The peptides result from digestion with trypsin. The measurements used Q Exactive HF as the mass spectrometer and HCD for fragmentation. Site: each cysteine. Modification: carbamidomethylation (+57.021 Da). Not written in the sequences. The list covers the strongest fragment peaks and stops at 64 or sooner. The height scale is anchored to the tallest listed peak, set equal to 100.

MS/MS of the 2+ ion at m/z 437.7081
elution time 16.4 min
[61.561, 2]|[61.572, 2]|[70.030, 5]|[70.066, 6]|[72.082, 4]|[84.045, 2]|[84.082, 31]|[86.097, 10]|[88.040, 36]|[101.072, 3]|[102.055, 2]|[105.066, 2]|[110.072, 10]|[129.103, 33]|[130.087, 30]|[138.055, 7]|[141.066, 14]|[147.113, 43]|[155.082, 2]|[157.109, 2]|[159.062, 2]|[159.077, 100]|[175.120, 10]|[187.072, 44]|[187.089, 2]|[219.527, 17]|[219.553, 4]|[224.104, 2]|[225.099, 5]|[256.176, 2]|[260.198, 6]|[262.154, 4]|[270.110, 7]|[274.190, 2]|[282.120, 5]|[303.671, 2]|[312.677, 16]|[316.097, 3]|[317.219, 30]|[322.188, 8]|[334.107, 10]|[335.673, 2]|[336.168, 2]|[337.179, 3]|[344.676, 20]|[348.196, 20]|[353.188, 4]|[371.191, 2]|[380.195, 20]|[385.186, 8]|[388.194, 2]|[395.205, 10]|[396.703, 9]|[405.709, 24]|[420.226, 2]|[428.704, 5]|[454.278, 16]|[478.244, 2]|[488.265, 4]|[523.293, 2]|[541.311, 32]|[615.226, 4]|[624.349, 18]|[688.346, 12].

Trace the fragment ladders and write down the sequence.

In neutral form, the 2+ precursor at m/z 437.7081 has a mass of 873.402 Da.

Reading the y ions from the C-terminus, with water plus a proton (19.018) as the start:
y1 147.113: +128.095 = K
y2 260.198: +113.085 = L/I
y3 317.219: +57.021 = G
y4 454.278: +137.059 = H
y5 541.311: +87.033 = S
y6 688.346: +147.035 = M(+15.99)
From the last y ion to the whole peptide (MH+): 186.06 = possibly W, or A + D, or E + G

Stepping through the b ions from the N-terminus, beginning from a proton (1.007):
b? 187.072: +186.065 = possibly W, or A + D, or E + G
b? 334.107: +147.035 = M(+15.99)
b? 615.226: +281.119 = an unassigned stretch
Subtract the last b ion from the whole peptide (MH+, less water): 241.17 = possibly K + L/I

So far the sequence reads [gap 186.065]M[Oxidation]SHGLK, with masses in place of the unread parts. I and L are not distinguished.

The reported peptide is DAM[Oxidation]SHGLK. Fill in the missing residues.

186.065 = DA (calculated 186.064)
Total: 873.401 Da calculated, 873.402 Da from the precursor.

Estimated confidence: near certain, 99%
Fragment assignments: 84.082 -> immonium K-NH3 | 86.097 -> immonium L/I | 88.040 -> a1 | 110.072 -> immonium H | 129.103 -> y1-H2O | 130.087 -> y1-NH3 | 147.113 -> y1 | 159.077 -> a2 | 187.072 -> b2 | 225.099 -> internal-SH | 260.198 -> y2 | 262.154 -> y5-H2O 2+ | 270.110 -> b3-CH4SO | 282.120 -> internal-SHG | 312.677 -> y6-CH4SO 2+ | 316.097 -> b3-H2O | 317.219 -> y3 | 334.107 -> b3 | 335.673 -> y6-H2O 2+ | 344.676 -> y6 2+ | 348.196 -> y7-CH4SO 2+ | 371.191 -> y7-H2O 2+ | 380.195 -> y7 2+ | 395.205 -> internal-SHGL | 405.709 -> precursor-CH4SO 2+ | 428.704 -> precursor-H2O 2+ | 454.278 -> y4 | 541.311 -> y5 | 615.226 -> b6 | 624.349 -> y6-CH4SO | 688.346 -> y6